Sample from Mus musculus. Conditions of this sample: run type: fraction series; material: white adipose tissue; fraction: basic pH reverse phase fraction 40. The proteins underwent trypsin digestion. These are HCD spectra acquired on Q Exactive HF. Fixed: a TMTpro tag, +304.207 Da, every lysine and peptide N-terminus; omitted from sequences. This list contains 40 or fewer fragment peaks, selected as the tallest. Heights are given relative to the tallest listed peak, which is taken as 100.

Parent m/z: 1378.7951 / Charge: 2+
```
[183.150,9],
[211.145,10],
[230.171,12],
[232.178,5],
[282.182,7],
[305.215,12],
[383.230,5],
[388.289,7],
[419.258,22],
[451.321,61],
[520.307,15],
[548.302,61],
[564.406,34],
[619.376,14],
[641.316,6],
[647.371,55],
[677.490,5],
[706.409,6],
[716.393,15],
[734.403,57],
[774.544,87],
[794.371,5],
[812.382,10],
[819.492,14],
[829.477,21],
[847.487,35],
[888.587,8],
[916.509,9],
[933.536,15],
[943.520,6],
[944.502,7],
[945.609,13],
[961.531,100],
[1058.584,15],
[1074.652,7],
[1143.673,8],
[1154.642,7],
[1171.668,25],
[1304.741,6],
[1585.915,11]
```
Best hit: NEVSLNPLPLATEEGNPLLK
Probability: 99%
Chemical formula: C111[13C]14H208N26[15N]4O38 | Intensity explained: 94% | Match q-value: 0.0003 | Measured neutral mass: 2755.576 Da | Stretches of unproven order: P9-A11, T12-E13
Peak assignments: y1 451.321 | y2 564.406 | y3 677.490 | y4 774.544 | y5 888.587 | y6 945.609 | y7 1074.652 | y9 1304.741 | y12 1585.915 | b1 419.258 | b2 548.302 | b3 647.371 | b4 734.403 | b5 847.487 | b6 961.531 | b7 1058.584 | b8 1171.668 | b4-H2O 716.393 | b5-H2O 829.477 | b6-H2O 943.520 | b6-NH3 944.502 | b8-NH3 1154.642 | a2 520.307 | a3 619.376 | a4 706.409 | a5 819.492 | a6 933.536 | a8 1143.673 | int(PL-CO) 183.150 | int(PL) 211.145 | int(PLA) 282.182 | int(PLAT) 383.230 | int(PLATEE) 641.316 | tag ion 305.215